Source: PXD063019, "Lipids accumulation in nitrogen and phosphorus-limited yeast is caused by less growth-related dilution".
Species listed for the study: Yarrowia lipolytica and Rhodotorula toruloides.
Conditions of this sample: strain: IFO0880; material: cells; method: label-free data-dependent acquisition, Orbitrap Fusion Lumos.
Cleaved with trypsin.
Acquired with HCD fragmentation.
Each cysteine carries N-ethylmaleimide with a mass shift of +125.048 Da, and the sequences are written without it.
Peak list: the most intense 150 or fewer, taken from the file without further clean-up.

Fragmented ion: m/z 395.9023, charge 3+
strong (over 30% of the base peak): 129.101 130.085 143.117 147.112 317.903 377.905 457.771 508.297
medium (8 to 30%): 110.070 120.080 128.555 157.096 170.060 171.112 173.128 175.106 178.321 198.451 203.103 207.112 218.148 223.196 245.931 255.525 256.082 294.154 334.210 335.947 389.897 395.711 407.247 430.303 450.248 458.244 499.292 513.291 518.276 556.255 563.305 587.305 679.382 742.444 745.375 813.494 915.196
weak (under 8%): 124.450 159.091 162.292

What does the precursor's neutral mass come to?
Multiplying (m/z − 1.00728) by 3 gives a neutral mass of 1184.685 Da.

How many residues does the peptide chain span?
Length: 12 residues.

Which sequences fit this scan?
GLTTAGRLPTAK [99%]

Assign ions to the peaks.
129.10,y1-H2O+
130.09,y1-NH3+
143.12,a2+
147.11,y1+
171.11,b2+
175.11,internal TT-CO
203.10,internal TT
218.15,y2+
334.21,y6-H2O++
389.90,parent-H2O+++
407.25,y8++
457.77,y9++
499.29,y10-H2O++
508.30,y10++
742.44,y7+
813.49,y8+

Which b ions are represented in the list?
b2.

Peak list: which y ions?
y1, y2, y7, y8, y9 and y10.